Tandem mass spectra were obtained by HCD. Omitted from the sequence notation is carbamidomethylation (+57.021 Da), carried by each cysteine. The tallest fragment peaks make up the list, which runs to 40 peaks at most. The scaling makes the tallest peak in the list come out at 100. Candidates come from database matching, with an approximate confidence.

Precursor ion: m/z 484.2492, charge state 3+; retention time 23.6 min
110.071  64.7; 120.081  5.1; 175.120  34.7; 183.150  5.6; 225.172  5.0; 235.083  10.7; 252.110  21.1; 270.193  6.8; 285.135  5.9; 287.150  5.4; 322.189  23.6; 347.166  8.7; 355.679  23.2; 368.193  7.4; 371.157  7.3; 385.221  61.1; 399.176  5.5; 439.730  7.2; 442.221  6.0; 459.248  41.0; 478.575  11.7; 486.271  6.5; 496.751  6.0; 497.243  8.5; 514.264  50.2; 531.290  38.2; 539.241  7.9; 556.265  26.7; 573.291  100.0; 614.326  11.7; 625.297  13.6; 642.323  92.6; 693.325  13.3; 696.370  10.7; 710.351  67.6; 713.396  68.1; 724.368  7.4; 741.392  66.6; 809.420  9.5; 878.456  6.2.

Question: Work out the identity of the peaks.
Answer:
175.120  y1
322.189  y2
459.248  y3
573.291  y4
287.150  y4^2
710.351  y5
355.679  y5^2
809.420  y6
270.193  b2
385.221  b3
514.264  b4
642.323  b5
741.392  b6
878.456  b7
439.730  b7^2
496.751  b8^2
442.221  y3-17
556.265  y4-17
693.325  y5-17
347.166  y5-17^2
368.193  b3-17
625.297  b5-17
724.368  b6-17
486.271  a4
614.326  a5
713.396  a6
478.575  precursor-17^3
252.110  int HN
285.135  int HF
399.176  int NHF
110.071  H immonium
120.081  F immonium

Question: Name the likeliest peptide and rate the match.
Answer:
* RIDEQVHNHFR (prob. 0.99)